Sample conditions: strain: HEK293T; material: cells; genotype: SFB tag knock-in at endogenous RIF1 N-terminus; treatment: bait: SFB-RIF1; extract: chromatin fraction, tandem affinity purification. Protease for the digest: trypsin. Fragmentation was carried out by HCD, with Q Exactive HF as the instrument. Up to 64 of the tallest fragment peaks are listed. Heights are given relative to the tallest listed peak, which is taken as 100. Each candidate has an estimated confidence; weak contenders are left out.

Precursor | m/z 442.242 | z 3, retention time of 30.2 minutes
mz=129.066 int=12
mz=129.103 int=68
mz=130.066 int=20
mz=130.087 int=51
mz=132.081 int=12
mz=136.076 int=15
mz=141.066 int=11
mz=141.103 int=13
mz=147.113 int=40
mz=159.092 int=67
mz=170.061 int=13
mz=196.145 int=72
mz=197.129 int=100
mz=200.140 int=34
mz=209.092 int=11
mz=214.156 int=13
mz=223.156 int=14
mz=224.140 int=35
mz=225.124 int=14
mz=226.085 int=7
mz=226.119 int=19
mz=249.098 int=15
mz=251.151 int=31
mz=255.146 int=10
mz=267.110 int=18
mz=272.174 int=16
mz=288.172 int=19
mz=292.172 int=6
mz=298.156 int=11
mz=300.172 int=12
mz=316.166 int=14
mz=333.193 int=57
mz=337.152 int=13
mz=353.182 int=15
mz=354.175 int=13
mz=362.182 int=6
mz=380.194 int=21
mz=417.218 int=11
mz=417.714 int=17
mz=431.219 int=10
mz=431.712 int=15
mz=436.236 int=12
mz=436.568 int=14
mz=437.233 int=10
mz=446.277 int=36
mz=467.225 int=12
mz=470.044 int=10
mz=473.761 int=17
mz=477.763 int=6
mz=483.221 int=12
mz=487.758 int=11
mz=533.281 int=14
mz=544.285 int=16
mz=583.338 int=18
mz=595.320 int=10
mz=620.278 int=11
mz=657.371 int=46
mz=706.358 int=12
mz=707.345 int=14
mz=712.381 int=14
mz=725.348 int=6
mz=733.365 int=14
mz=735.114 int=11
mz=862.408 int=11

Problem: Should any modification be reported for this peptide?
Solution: No, none to report.

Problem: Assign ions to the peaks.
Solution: 147.11 (y1 +K); 333.19 (y2 +W); 446.28 (y3 +L); 583.34 (y4 +H); 292.17 (y4^2); 712.38 (y5 +E); 477.76 (y7^2 +NK); 129.10 (y1-H2O); 130.09 (y1-NH3); 316.17 (y2-NH3); 533.28 (y8-H2O^2); 224.14 (b2-H2O); 225.12 (b2-NH3); 353.18 (b3-H2O); 467.23 (b4-H2O); 595.32 (b5-H2O); 725.35 (b6-NH3); 862.41 (b7-NH3); 431.22 (b7-H2O^2); 431.71 (b7-NH3^2); 487.76 (b8-H2O^2); 214.16 (a2); 436.24 (p-H2O^3); 436.57 (p-NH3^3); 362.18 (int(EHL-H2O)); 380.19 (int(EHL)); 437.23 (int(HLW)); 159.09 (imm(W))

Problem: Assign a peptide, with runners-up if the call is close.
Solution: QLENKEHLWK (prob. 0.99)

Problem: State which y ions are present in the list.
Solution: y1, y2, y3, y4, y5 and y7.

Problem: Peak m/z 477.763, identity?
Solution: You are looking at y7^2 at m/z 477.763, which corresponds to the last 7 residues (NKEHLWK), charge 2+.

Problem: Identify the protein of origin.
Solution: Telomere-associated protein RIF1 (RIF1, Q5UIP0), residues 638 to 647.

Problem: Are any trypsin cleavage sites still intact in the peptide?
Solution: The chain stayed uncut after K5, which makes 1.